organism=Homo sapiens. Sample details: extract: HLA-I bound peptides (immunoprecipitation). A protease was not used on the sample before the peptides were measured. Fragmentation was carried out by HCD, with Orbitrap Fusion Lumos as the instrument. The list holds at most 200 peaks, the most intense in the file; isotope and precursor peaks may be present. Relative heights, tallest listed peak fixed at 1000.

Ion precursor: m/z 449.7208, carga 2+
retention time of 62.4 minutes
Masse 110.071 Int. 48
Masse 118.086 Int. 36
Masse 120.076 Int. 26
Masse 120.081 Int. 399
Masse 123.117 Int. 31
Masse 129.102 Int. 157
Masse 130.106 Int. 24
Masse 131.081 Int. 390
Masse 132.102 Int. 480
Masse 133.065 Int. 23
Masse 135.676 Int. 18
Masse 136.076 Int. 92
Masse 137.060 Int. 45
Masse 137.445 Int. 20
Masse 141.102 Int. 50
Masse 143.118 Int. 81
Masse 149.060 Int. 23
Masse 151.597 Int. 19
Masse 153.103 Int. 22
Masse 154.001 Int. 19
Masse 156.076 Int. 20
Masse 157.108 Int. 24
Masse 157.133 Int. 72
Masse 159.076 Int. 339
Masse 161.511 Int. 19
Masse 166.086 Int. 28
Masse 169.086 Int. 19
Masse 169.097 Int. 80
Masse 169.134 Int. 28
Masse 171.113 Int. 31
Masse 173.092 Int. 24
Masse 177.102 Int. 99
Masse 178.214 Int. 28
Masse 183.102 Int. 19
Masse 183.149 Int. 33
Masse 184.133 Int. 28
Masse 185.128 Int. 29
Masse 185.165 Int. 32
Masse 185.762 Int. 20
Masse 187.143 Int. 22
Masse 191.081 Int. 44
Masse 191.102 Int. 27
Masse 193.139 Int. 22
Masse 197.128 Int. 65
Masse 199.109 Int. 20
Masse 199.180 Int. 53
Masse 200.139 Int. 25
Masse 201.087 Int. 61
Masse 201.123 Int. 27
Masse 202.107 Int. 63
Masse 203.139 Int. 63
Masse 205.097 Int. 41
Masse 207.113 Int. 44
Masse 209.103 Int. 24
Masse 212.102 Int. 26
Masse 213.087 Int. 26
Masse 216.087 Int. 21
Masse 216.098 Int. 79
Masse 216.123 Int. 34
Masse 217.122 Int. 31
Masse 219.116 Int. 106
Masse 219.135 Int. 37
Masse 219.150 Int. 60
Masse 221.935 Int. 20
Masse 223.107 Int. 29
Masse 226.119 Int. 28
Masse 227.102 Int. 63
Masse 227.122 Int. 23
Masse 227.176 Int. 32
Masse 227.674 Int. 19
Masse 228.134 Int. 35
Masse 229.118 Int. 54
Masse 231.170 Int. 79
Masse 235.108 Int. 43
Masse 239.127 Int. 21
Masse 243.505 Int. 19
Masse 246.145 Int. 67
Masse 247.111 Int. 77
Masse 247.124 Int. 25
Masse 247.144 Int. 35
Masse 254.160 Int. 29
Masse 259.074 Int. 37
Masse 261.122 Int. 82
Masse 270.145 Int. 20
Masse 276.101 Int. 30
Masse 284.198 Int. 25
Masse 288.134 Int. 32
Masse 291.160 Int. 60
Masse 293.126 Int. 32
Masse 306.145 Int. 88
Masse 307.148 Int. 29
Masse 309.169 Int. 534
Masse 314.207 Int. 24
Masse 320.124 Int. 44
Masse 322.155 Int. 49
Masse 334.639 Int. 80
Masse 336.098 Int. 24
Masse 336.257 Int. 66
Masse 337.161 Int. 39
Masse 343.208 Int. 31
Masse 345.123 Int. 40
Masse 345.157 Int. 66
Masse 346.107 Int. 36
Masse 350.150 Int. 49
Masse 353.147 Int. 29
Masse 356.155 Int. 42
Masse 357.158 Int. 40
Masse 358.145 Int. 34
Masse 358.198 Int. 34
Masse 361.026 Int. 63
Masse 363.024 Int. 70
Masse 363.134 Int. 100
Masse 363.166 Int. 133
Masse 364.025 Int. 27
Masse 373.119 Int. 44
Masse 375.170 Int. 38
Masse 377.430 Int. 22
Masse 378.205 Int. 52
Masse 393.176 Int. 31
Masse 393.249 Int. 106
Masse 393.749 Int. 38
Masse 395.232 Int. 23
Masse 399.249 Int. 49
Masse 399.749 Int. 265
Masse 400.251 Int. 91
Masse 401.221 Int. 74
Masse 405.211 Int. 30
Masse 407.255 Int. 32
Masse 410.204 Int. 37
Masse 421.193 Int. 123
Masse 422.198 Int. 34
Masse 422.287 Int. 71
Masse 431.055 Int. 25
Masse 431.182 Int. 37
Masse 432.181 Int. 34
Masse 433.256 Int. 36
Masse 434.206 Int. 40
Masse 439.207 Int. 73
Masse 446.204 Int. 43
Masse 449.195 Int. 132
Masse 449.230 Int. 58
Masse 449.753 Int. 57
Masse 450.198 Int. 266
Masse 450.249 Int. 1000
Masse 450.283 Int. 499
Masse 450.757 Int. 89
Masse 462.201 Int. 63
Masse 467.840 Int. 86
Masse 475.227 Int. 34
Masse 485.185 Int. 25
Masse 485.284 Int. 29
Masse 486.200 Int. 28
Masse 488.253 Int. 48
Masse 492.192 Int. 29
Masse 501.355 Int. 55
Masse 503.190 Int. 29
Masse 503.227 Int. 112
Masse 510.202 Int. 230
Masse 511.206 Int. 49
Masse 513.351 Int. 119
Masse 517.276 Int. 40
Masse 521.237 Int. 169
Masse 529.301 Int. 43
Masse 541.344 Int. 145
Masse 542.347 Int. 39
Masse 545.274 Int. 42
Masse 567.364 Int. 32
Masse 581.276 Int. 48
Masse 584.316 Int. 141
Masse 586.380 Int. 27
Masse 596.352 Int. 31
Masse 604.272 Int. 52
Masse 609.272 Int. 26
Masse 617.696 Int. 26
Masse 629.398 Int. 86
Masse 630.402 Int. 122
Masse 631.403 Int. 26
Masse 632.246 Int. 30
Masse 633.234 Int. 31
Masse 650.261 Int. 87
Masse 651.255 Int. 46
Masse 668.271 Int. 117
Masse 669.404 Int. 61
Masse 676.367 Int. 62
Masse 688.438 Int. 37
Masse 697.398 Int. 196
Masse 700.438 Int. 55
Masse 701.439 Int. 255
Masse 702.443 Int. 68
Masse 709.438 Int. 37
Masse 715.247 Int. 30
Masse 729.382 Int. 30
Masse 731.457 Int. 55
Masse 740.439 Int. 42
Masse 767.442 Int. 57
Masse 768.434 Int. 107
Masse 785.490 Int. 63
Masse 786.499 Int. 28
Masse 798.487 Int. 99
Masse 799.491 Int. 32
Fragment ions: y1 +I 132.102, y2 +V 231.170, y3 +M[+15.9949] 378.205, b2 +SA 159.076, b3 +F 306.145, b4 +S 393.176, b5 +Q 521.237, b6 +M[+15.9949] 668.271, y3-CH4SO 314.207, y4-H2O 488.253, y5-CH4SO 529.301, y6-CH4SO 676.367, b3-H2O 288.134, b4-H2O 375.170, b5-H2O 503.227, b6-CH4SO 604.272, b6-H2O 650.261, a2 131.081, int. SQM[+15.9949]-H2O 345.123, int. FSQ-H2O 345.157, int. SQM[+15.9949] 363.134, int. FSQ 363.166, int. AFSQ 434.206, int. SQM[+15.9949]V 462.201, int. FSQM[+15.9949] 510.202, F immonium 120.081, b3 iso1 307.148, int. FSQM[+15.9949] iso1 511.206
Sequence: SAFSQM[+15.9949]VI
Confidence: 99%
Also possible: -
Modified residues: oxidation on M6
Chemical formula: C39H63N9O13S
Precursor error: +0.5 ppm
Cleavages seen: 6 of 7
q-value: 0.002
From protein: Interferon regulatory factor 8 (IRF8, Q02556)
Position in protein: 200-207
Measured neutral mass: 897.427 Da